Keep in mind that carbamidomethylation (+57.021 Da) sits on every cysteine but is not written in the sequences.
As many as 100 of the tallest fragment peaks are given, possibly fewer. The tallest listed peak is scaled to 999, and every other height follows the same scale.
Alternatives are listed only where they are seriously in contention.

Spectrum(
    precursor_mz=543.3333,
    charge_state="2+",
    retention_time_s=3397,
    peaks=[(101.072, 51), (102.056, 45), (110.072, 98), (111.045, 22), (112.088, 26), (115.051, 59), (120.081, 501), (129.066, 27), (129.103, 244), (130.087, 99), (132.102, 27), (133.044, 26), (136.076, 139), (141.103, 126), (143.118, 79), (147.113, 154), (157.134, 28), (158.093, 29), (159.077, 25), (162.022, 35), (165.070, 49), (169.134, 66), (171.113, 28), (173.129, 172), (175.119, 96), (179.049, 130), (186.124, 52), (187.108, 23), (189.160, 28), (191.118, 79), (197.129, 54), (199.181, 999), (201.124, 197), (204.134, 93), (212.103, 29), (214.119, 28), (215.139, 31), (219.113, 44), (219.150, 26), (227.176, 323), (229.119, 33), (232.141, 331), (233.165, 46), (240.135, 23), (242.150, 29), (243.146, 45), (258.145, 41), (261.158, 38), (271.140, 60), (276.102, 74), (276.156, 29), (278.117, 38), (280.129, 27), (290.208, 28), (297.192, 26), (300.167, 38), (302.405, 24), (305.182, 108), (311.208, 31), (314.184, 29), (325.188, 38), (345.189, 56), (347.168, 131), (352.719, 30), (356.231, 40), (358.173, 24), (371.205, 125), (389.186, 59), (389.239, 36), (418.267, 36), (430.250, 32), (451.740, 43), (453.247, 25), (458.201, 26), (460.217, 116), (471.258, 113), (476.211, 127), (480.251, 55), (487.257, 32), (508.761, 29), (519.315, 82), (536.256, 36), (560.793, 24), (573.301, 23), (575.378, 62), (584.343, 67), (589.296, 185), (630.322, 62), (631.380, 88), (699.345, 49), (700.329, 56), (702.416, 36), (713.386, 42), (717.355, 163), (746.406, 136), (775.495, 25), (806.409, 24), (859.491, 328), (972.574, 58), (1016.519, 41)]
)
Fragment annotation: 147.11 -> y1 +K | 276.16 -> y2 +E | 389.24 -> y3 +I | 631.38 -> y4 +K[GG] | 746.41 -> y5 +D | 859.49 -> y6 +L | 430.25 -> y6^2+ | 972.57 -> y7 +L | 227.18 -> b2 +LL | 129.10 -> y1-18 | 130.09 -> y1-17 | 258.15 -> y2-18 | 199.18 -> a2 | 471.26 -> internal-LDK[GG] | 584.34 -> internal-LLDK[GG] | 102.06 -> E immonium
Match: LLLDK[GG]IEK [90%]; IILDK[GG]LEK [5%]
The sequence fits with Ile and with Leu.
Modified residues: a diglycine remnant of ubiquitin on K5
Chemical formula: C49H88N12O15
Monoisotopic mass: 1084.6492 Da
Error: +2.6 ppm
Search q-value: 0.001
Order not shown by the fragments: none

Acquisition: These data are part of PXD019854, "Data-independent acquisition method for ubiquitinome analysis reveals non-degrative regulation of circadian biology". The biological material was derived from Homo sapiens. Sample conditions: strain: U2OS; material: cells; treatment: MG132 (proteasome inhibitor); dose: 10 µM; time: 4 h; medium: DMEM with 10% fetal bovine serum; extract: diGly (K-ε-GG) antibody enrichment; fraction: pool P1. The protease used was trypsin. Fragmentation was carried out by HCD, with Q Exactive as the instrument.